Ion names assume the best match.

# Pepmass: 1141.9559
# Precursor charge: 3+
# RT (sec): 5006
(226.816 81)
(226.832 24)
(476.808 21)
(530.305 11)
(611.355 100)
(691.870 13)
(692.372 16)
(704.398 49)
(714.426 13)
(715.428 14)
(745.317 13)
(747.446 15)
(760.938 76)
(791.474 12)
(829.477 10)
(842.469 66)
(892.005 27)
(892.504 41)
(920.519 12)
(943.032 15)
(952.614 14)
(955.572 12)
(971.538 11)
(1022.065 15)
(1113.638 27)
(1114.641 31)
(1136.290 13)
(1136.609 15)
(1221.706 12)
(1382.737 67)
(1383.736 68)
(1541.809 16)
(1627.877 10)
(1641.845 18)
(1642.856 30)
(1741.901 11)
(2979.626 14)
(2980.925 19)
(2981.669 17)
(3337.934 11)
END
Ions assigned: [(530.305, "y4"), (714.426, "y6"), (955.572, "y9"), (1113.638, "y11"), (1382.737, "y14"), (691.870, "y14^2"), (1641.845, "y17"), (952.614, "b4"), (476.808, "b4^2"), (1221.706, "b7"), (611.355, "b7^2"), (704.398, "b8^2"), (760.938, "b9^2"), (842.469, "b10^2"), (892.005, "b11^2"), (1136.290, "precursor-NH3^3"), (692.372, "y14^2 iso1"), (892.504, "b11^2 iso1"), (1114.641, "y11 iso1"), (1383.736, "y14 iso1"), (1642.856, "y17 iso1")]
Potential peptides:
* [TMTpro]-SGAK[TMTpro]PGDWIYVTGTPGDSAAGLAILQNR: 90%
Molecular formula: C140[13C]14H245N37[15N]4O46
Calculated monoisotopic mass: 3422.8443 Da
Explained intensity: 68%
Bonds covered: 11 of 27
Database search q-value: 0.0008

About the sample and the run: Proteolysis was carried out with trypsin. Acquired on Orbitrap Fusion Lumos.